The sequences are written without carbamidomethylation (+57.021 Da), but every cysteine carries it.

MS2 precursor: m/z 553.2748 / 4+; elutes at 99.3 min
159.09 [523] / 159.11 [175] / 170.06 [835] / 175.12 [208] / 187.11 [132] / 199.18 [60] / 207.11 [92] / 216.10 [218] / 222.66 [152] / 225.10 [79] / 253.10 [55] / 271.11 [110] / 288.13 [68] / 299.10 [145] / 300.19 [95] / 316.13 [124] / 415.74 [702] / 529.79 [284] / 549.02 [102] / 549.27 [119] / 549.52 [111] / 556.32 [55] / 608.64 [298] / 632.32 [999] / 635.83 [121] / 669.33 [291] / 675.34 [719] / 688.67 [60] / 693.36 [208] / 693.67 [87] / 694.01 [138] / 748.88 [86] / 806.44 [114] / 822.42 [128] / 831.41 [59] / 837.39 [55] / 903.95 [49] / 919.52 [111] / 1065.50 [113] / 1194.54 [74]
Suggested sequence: WEAYFSRPDIDAWELRR (firm, 99%)
Molecular formula: C102H144N28O28 | Matched intensity: 59% | Bonds covered: 8 of 16 | Protein's organism: Nematostella vectensis | Neutral mass: 2209.070 Da | Order not shown by the fragments: Y4-R7, P8-D9, I10-D11, A12-E14, L15-R16
Annotated peaks:
ion	m/z
y15^3	632.32
y16^3	675.34
y6^2	415.74
immonium W	159.09
y14^3	608.64
y8^2	529.79
y1	175.12
y3^2	222.66
y13-17^2	822.42
b2	316.13
y10^2	635.83
p-17^4 isotope	549.27
p-17^4 2nd isotope	549.52
p-17^4	549.02
y12-17^2	748.88
a2	288.13
y4-17	556.32
y14-17^2	903.95
Likely interfering peptide: SVLIGDFLNK, 2+, precursor 553.32. Ions: b2 187.11, b3 300.19, y6 693.36, y7 806.44, y8 919.52

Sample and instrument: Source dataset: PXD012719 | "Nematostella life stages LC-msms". The sample derives from Nematostella vectensis. The protein sample was treated with trypsin for digestion. MS2 spectra: HCD, acquired on Q Exactive.